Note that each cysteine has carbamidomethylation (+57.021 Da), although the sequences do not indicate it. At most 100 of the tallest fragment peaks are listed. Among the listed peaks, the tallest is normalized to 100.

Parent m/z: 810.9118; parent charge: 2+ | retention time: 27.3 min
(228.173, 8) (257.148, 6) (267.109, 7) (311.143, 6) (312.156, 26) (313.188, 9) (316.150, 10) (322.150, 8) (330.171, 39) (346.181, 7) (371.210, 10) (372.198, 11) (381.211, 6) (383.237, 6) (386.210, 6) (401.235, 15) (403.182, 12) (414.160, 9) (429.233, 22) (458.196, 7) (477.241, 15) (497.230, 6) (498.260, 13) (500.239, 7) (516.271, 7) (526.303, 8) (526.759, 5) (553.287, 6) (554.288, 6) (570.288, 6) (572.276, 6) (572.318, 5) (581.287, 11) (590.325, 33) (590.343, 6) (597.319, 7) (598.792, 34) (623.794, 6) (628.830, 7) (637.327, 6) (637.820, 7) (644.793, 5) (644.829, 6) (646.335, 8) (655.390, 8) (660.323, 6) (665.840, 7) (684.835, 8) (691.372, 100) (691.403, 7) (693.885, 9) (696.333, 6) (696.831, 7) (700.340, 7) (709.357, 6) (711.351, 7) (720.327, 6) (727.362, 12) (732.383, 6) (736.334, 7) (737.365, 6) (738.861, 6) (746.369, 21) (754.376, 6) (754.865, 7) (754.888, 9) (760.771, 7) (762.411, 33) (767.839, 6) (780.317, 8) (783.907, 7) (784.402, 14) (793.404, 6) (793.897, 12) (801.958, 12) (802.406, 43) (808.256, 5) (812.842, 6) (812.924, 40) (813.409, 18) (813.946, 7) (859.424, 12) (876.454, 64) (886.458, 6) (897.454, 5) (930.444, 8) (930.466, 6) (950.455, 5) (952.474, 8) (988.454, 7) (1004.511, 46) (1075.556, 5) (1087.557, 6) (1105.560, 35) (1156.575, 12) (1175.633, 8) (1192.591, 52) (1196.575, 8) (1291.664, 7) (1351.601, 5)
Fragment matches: 312.156 (b3-H2O), 316.150 (int SEV), 330.171 (b3), 372.198 (y3-H2O), 403.182 (int SEVS), 429.233 (b4), 477.241 (y4), 498.260 (b5-H2O), 516.271 (b5), 553.287 (y10(2+)), 572.318 (y5-H2O), 590.325 (y5), 637.327 (y12-H2O(2+)), 637.820 (y12-NH3(2+)), 646.335 (y12(2+)), 691.372 (y6), 727.362 (b7-H2O), 754.376 (y14(2+)), 762.411 (y7), 802.406 (p-NH3(2+)), 859.424 (b8), 876.454 (y8), 930.444 (b9), 1004.511 (y9), 1087.557 (y10-H2O), 1105.560 (y10), 1192.591 (y11), 1291.664 (y12)
Putative peptide: ISEVSTQNATLSSQR [0.99]
PTMs: none
Molecular formula: C65H113N21O27
Cleavages seen: 10 of 14
Neutral mass: 1619.809 Da
Stretches of unproven order: S2-E3, S12-R15

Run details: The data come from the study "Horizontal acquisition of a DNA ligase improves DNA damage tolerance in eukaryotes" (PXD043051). The sample was obtained from Adineta vaga. Proteolysis: trypsin. Note that the instrument was timsTOF Pro.